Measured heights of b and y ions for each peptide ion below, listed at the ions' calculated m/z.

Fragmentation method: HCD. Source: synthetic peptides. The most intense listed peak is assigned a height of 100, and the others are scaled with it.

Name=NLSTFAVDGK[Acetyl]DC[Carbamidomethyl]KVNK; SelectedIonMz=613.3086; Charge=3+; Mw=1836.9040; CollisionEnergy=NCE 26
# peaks
peak(147.113, 3) [y1] peak(228.134, 18) [b2] peak(261.156, 3) [y2]
peak(315.166, 1) [b3] peak(360.224, 3) [y3] peak(495.755, 3) [y8²⁺]
peak(553.269, 3) [y9²⁺] peak(602.803, 6) [y10²⁺] peak(638.322, 15) [y11²⁺]
peak(648.350, 3) [y5] peak(711.856, 21) [y12²⁺] peak(762.380, 21) [y13²⁺]
peak(763.377, 4) [y6] peak(805.896, 100) [y14²⁺] peak(862.438, 3) [y15²⁺]
peak(990.504, 7) [y8] peak(1105.531, 8) [y9] peak(1204.599, 2) [y10]
peak(1275.636, 1) [y11]
END

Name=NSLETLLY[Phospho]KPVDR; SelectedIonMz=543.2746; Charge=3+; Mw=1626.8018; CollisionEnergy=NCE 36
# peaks
peak(175.119, 43) [y1] peak(202.082, 22) [b2] peak(243.637, 3) [y4²⁺]
peak(290.146, 17) [y2] peak(307.685, 1) [y5²⁺] peak(315.166, 11) [b3]
peak(389.214, 6) [y3] peak(429.199, 32) [y6²⁺] peak(485.742, 62) [y7²⁺]
peak(486.267, 100) [y4] peak(542.284, 32) [y8²⁺] peak(592.807, 29) [y9²⁺]
peak(614.362, 36) [y5] peak(657.329, 13) [y10²⁺] peak(658.341, 2) [b6]
peak(713.871, 7) [y11²⁺] peak(757.387, 4) [y12²⁺] peak(857.392, 65) [y6]
peak(970.476, 59) [y7] peak(1083.560, 14) [y8] peak(1184.608, 9) [y9]
END

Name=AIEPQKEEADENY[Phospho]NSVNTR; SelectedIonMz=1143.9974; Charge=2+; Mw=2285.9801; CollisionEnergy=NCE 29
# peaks
peak(175.119, 2) [y1] peak(185.128, 7) [b2] peak(390.210, 9) [y3]
peak(489.278, 2) [y4] peak(576.310, 3) [y5] peak(690.353, 7) [y6]
peak(796.420, 7) [b7] peak(874.860, 9) [y14²⁺] peak(925.463, 4) [b8]
peak(933.383, 3) [y7] peak(987.415, 100) [y16²⁺] peak(996.500, 3) [b9]
peak(1047.426, 7) [y8] peak(1051.937, 4) [y17²⁺] peak(1111.527, 11) [b10]
peak(1176.468, 4) [y9] peak(1291.495, 11) [y10] peak(1362.532, 10) [y11]
peak(1491.575, 4) [y12] peak(1620.617, 7) [y13]
END

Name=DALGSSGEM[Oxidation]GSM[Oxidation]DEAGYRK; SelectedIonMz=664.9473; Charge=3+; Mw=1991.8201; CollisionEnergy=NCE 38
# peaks
peak(147.113, 12) [y1] peak(187.071, 100) [b2] peak(300.155, 16) [b3]
peak(303.214, 17) [y2] peak(357.177, 10) [b4] peak(493.224, 6) [y8²⁺]
peak(523.299, 51) [y4] peak(536.740, 5) [y9²⁺] peak(565.251, 12) [y10²⁺]
peak(594.336, 60) [y5] peak(638.768, 13) [y11²⁺] peak(703.290, 6) [y12²⁺]
peak(723.378, 66) [y6] peak(731.800, 8) [y13²⁺] peak(775.317, 9) [y14²⁺]
peak(818.833, 7) [y15²⁺] peak(838.405, 46) [y7] peak(847.343, 12) [y16²⁺]
peak(985.441, 17) [y8] peak(1072.473, 10) [y9] peak(1129.494, 34) [y10]
peak(1276.530, 8) [y11]
END

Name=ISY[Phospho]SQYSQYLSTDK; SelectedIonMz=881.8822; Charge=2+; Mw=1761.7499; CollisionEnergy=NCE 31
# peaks
peak(147.113, 12) [y1] peak(201.123, 18) [b2] peak(262.140, 18) [y2]
peak(363.187, 21) [y3] peak(444.153, 29) [b3] peak(450.219, 77) [y4]
peak(531.185, 13) [b4] peak(563.304, 36) [y5] peak(659.244, 15) [b5]
peak(726.367, 42) [y6] peak(822.307, 9) [b6] peak(854.425, 23) [y7]
peak(909.339, 2) [b7] peak(941.457, 100) [y8] peak(1037.398, 3) [b8]
peak(1104.521, 88) [y9] peak(1200.461, 6) [b9] peak(1232.579, 25) [y10]
peak(1319.611, 46) [y11] peak(1562.641, 15) [y12] peak(1649.673, 10) [y13]
END

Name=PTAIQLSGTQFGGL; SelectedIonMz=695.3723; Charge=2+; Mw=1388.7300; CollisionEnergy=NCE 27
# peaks
peak(132.102, 55) [y1] peak(189.123, 67) [y2] peak(199.108, 7) [b2]
peak(246.145, 67) [y3] peak(270.145, 30) [b3] peak(383.229, 43) [b4]
peak(393.213, 78) [y4] peak(511.287, 69) [b5] peak(521.272, 17) [y5]
peak(622.320, 6) [y6] peak(624.372, 100) [b6] peak(679.341, 19) [y7]
peak(711.404, 33) [b7] peak(766.373, 43) [y8] peak(768.425, 14) [b8]
peak(869.473, 17) [b9] peak(879.457, 27) [y9] peak(997.531, 63) [b10]
peak(1007.516, 14) [y10] peak(1144.600, 28) [b11] peak(1201.621, 11) [b12]
peak(1258.643, 15) [b13]
END

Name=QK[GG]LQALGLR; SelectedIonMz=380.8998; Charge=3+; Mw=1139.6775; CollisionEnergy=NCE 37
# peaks
peak(175.119, 47) [y1] peak(288.203, 7) [y2] peak(345.224, 100) [y3]
peak(371.204, 4) [b2] peak(458.309, 39) [y4] peak(484.288, 9) [b3]
peak(529.346, 29) [y5] peak(657.404, 5) [y6] peak(770.488, 4) [y7]
END

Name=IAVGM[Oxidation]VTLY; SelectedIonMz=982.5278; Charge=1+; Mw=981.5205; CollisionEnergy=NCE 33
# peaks
peak(182.081, 4) [y1] peak(185.128, 25) [b2] peak(284.197, 11) [b3]
peak(295.165, 10) [y2] peak(341.218, 23) [b4] peak(396.213, 7) [y3]
peak(488.254, 100) [b5] peak(587.322, 39) [b6] peak(688.370, 42) [b7]
peak(699.338, 2) [y6] peak(798.407, 6) [y7] peak(801.454, 15) [b8]
END

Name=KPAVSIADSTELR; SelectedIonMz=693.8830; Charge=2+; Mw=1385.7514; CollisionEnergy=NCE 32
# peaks
peak(175.119, 17) [y1] peak(226.155, 22) [b2] peak(288.203, 33) [y2]
peak(297.192, 11) [b3] peak(396.261, 30) [b4] peak(452.740, 2) [y8²⁺]
peak(483.293, 9) [b5] peak(518.293, 4) [y4] peak(596.377, 9) [b6]
peak(605.325, 39) [y5] peak(629.836, 28) [y12²⁺] peak(667.414, 2) [b7]
peak(720.352, 22) [y6] peak(782.441, 7) [b8] peak(791.389, 52) [y7]
peak(904.473, 28) [y8] peak(991.505, 100) [y9] peak(1090.574, 39) [y10]
peak(1099.563, 9) [b11] peak(1161.611, 48) [y11] peak(1258.664, 80) [y12]
END

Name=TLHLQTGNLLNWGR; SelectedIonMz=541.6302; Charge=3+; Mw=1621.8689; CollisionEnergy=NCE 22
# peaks
peak(232.140, 6) [y2] peak(266.635, 5) [y4²⁺] peak(323.177, 8) [y5²⁺]
peak(352.198, 1) [b3] peak(376.208, 2) [b7²⁺] peak(379.719, 6) [y6²⁺]
peak(418.220, 17) [y3] peak(433.230, 14) [b8²⁺] peak(436.741, 2) [y7²⁺]
peak(465.282, 1) [b4] peak(489.772, 39) [b9²⁺] peak(515.775, 2) [y9²⁺]
peak(532.263, 100) [y4] peak(546.314, 10) [b10²⁺] peak(593.341, 3) [b5]
peak(603.336, 3) [b11²⁺] peak(645.347, 47) [y5] peak(694.388, 2) [b6]
peak(696.375, 3) [b12²⁺] peak(751.410, 3) [b7] peak(758.431, 7) [y6]
peak(865.453, 27) [b8] peak(872.474, 4) [y7] peak(978.537, 27) [b9]
peak(1091.621, 2) [b10]
END

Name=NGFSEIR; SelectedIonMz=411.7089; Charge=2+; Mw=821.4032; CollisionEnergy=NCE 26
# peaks
peak(172.072, 24) [b2] peak(175.119, 10) [y1] peak(252.642, 1) [y4²⁺]
peak(288.203, 30) [y2] peak(319.140, 15) [b3] peak(326.177, 4) [y5²⁺]
peak(417.246, 20) [y3] peak(504.278, 100) [y4] peak(651.346, 31) [y5]
peak(708.367, 27) [y6]
END